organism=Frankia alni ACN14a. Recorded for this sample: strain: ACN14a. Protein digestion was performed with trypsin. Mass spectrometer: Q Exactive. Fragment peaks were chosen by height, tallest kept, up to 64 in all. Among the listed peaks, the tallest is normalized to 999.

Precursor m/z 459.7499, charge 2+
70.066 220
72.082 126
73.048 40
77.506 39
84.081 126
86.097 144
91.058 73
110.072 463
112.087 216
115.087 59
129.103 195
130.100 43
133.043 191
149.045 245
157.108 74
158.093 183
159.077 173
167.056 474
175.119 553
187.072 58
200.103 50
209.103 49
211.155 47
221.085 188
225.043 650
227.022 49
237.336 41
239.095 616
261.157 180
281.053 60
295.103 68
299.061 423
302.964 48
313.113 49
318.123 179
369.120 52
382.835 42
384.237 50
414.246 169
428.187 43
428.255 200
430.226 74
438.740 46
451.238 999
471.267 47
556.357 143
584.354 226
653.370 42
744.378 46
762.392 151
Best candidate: RVQSLC[Carbamidomethyl]R (confidence 99%)
Formula: C36H67N15O11S
Calculated monoisotopic mass: 917.4865 Da
Precursor mass error: -1.4 ppm
Intensity explained: 39%
Protein: HhH-GPD domain-containing protein (FRAAL0558, Q0RT68)
Residues: 92-98
Observed mass: 917.485 Da
Residues whose order the peaks leave open: V2-Q3
Assigned peaks: 451.238 -> precursor-NH3 2+, 175.119 -> y1, 584.354 -> b5, 112.087 -> imm(R-NH3), 133.043 -> imm(C(cam)), 158.093 -> y1-NH3, 318.123 -> y2-NH3, 762.392 -> y6, 86.097 -> imm(L/I), 556.357 -> a5, 72.082 -> imm(V), 157.108 -> y1-H2O, 430.226 -> y3-H2O, 384.237 -> b3, 471.267 -> b4, 744.378 -> b6